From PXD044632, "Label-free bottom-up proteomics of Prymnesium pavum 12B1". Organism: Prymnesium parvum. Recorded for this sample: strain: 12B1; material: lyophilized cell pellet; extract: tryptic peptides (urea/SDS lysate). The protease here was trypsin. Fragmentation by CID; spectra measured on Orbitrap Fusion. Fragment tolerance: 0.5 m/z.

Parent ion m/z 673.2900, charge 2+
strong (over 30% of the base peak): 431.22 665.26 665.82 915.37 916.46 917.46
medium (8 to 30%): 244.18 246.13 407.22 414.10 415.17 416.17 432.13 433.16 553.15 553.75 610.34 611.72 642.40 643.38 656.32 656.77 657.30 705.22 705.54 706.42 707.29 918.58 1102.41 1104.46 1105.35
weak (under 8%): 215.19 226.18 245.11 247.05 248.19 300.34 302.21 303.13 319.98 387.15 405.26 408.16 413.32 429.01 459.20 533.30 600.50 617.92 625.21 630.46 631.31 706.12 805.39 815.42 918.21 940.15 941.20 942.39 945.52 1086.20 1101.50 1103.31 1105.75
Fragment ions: 533.30 -> y4, 705.22 -> y6 +GD, 915.37 -> y8 +PL, 246.13 -> b2 +MN, 303.13 -> b3 +G, 431.22 -> b4 +Q, 387.15 -> y3-NH3, 413.32 -> b4-H2O, 414.10 -> b4-NH3, 665.26 -> precursor-NH3^2
Best match: MNGQPLGDENDR - 0.99
Mods: none
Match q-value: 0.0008
Protein match: RRM domain-containing protein (AB1Y20_011505, A0AB34IIF3)
Protein's organism: Prymnesium parvum
Precursor neutral mass: 1344.565 Da